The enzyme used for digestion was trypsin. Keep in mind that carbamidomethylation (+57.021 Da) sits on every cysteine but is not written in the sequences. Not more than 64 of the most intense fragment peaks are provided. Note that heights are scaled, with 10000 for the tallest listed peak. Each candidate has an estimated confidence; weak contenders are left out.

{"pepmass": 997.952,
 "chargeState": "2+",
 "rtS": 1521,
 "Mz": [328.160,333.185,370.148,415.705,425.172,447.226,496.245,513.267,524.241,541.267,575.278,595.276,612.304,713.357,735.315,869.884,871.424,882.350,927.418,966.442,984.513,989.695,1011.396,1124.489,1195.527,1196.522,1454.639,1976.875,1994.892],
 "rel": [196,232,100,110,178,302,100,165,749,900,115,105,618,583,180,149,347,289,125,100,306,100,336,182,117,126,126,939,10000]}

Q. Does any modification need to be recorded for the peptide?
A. Yes. Modification(s): oxidation on M14.

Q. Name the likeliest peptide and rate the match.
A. AANAGGVATSALEM[Oxidation]CQNSAR - 99%

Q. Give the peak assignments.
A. 328.160 (b4); 333.185 (y3); 425.172 (b6-NH3); 447.226 (y4); 524.241 (b7-NH3); 541.267 (b7); 575.278 (y5); 595.276 (b8-NH3); 612.304 (b8); 713.357 (b9); 735.315 (y6); 869.884 (y17++); 871.424 (b11); 882.350 (y7); 984.513 (b12); 1011.396 (y8); 1124.489 (y9); 1195.527 (y10); 1196.522 (y10 isotope); 1454.639 (y13); 1994.892 (parent)